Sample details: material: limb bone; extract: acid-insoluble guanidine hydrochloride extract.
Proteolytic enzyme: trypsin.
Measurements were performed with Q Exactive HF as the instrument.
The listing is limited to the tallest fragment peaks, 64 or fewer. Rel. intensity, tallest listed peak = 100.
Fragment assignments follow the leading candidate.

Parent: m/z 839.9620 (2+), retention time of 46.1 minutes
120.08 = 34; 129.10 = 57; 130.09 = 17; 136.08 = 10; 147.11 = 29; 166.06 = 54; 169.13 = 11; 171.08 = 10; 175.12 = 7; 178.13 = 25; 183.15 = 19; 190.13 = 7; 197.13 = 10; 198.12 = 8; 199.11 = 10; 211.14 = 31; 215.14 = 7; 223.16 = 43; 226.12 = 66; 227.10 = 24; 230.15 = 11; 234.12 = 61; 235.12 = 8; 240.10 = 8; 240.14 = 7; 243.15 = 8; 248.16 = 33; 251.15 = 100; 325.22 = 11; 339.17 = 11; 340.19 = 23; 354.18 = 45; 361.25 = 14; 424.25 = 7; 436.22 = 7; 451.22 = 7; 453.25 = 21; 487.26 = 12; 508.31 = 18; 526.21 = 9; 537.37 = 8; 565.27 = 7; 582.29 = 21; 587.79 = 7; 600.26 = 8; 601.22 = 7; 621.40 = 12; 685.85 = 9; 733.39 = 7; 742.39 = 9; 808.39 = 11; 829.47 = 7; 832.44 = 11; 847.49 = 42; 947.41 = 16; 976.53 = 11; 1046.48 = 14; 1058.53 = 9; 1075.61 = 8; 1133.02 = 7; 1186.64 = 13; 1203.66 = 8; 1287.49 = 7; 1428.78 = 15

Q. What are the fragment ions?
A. b2+ 251.15, y1-H2O+ 129.10, internal PQQ 354.18, a2+ 223.16, y7+ 847.49, imm F 120.08, y2+ 248.16, y1+ 147.11, internal PEL 340.19, internal PQQVE 582.29, internal PQQV 453.25, y4+ 508.31, y1-NH3+ 130.09, y12+ 1428.78, y3+ 361.25, y10-NH3+ 1186.64, y5+ 621.40, internal PELF 487.26, b7+ 832.44, y2-H2O+ 230.15, y8+ 976.53, b9+ 1058.53, y10+ 1203.66, y9+ 1075.61, y7-H2O+ 829.47, y7++ 424.25

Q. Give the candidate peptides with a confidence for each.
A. LHPQQVEPELFLTK, high

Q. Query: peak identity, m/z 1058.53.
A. The peak at m/z 1058.53 comes from b9+, that is, the first 9 residues (LHPQQVEPE), charge 1+.

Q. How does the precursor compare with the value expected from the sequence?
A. By calculation the m/z is 839.9618, which means an error of +0.3 ppm.

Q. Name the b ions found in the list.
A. b2, b7 and b9.

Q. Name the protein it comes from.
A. Collagenase 3 (Mmp13, P23097, Rattus norvegicus), residues 306 to 319.